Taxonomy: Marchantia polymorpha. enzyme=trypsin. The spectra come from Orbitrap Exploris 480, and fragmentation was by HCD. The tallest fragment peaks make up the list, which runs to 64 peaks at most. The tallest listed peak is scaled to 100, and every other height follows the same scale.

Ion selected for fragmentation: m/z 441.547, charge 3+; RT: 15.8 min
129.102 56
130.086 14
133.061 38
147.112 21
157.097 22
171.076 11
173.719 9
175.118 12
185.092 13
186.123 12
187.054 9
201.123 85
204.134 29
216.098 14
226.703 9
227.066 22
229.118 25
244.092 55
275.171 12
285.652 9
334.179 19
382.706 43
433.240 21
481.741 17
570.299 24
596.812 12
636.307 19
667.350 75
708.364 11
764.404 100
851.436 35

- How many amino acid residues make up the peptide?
  13 residues in total.

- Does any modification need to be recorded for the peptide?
  No, there is none to report.

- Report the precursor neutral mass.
  Taking the proton mass 1.00728 off the m/z and then multiplying by 3 gives 1321.619 Da.

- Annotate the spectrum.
  * 147.112 = y1+
* 204.134 = y2+
* 275.171 = y3+
* 433.240 = y5+
* 570.299 = y6+
* 285.652 = y6++
* 667.350 = y7+
* 334.179 = y7++
* 764.404 = y8+
* 382.706 = y8++
* 851.436 = y9+
* 229.118 = b2+
* 129.102 = y1-H2O+
* 130.086 = y1-NH3+
* 186.123 = y2-H2O+
* 481.741 = y10-NH3++
* 201.123 = a2+
* 157.097 = int SP-CO
* 185.092 = int SP
* 216.098 = int QS
* 244.092 = int DQ

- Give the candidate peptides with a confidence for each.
  VEDQSPPHSAAGK
Confidence in the match: 99%
Lower-ranked matches: -